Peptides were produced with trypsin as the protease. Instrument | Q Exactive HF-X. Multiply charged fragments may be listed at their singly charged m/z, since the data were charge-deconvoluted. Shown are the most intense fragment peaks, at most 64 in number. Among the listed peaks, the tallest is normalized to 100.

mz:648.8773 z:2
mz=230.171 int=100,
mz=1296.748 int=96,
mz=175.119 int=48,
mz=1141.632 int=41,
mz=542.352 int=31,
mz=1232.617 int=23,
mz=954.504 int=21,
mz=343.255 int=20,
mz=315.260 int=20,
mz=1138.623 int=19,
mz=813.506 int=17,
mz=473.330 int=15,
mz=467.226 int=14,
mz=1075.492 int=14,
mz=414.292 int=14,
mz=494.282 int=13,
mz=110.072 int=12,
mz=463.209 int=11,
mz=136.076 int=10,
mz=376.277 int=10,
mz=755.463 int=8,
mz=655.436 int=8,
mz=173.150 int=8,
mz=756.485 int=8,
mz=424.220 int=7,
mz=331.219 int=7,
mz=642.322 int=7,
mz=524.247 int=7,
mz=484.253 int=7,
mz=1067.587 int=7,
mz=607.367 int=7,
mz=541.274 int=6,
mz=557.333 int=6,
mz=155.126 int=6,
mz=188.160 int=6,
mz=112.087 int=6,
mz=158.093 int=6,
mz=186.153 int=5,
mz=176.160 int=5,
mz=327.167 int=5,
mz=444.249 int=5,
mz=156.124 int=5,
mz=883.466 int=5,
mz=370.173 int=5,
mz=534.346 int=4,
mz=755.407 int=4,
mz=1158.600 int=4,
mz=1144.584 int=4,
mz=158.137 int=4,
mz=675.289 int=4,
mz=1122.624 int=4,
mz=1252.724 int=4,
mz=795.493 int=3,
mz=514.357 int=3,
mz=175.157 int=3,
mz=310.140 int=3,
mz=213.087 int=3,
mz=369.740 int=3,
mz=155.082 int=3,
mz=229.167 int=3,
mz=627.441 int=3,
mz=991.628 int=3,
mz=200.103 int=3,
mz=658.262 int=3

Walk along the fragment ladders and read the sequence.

The neutral mass is 1295.740 Da for the 2+ precursor at m/z 648.8773.

We read the y series from the C-terminus, starting from water plus a proton (19.018):
y1 175.119: +156.101 = R
y(n) 484.253: +309.134 = an unread stretch
y(n) 541.274: +57.021 = G
y(n) 642.322: +101.048 = T
y(n) 755.407: +113.085 = L/I
y(n) 883.466: +128.059 = Q
y(n) 954.504: +71.038 = A
Subtracting the last y ion from MH+: 342.24 = L/I with the terminal +229.16

b series | from N-terminus | start H+ (1.007):
b1 343.255: +342.248 = L/I with the terminal +229.16
b2 414.292: +71.037 = A
b3 542.352: +128.060 = Q
b4 655.436: +113.084 = L/I
b5 756.485: +101.049 = T
b6 813.506: +57.021 = G

Putting the steps together: (tmt)-LAQLTG<309.134>R. This is not a full sequence. Any L could be I.

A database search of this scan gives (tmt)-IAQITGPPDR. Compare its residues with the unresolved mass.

Gap 309.134 -> PPD (309.132)
Peptide mass: 1295.740 Da (calculated).

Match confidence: 99%
What each peak is:
  230.171 whole tag
  1296.748 precursor
  175.119 y1
  542.352 b3
  954.504 y9
  343.255 b1
  315.260 a1
  813.506 b6
  467.226 y4-NH3
  414.292 b2
  655.436 b4
  756.485 b5
  642.322 y6
  524.247 y5-NH3
  484.253 y4
  541.274 y5
  112.087 imm. R-NH3
  158.093 y1-NH3
  883.466 y8
  370.173 y3-NH3
  755.407 y7
  795.493 b6-H2O
  514.357 a3
  310.140 internal PPD
  627.441 a4